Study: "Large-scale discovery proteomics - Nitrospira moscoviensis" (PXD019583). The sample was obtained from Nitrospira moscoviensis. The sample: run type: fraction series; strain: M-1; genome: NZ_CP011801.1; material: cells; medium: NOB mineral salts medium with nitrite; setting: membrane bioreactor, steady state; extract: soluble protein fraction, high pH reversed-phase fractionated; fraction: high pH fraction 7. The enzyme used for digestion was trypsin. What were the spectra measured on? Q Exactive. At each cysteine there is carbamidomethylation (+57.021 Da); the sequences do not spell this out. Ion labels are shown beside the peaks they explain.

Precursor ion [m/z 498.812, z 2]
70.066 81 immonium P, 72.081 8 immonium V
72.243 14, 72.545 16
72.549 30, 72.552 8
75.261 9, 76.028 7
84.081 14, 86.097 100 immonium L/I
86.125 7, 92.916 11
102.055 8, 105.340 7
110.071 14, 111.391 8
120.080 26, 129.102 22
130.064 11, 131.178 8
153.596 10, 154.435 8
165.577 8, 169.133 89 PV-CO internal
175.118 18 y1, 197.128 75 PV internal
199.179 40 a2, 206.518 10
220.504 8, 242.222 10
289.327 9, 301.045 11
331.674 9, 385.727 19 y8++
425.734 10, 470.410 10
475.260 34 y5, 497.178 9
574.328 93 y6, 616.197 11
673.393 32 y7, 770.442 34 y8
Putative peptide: LIPVVSAAAR
Match probability: 99%
Modified residues: none
Formula: C45H81N13O12
Backbone bonds with an ion: 5 of 9
Order taken from the database: S6-A9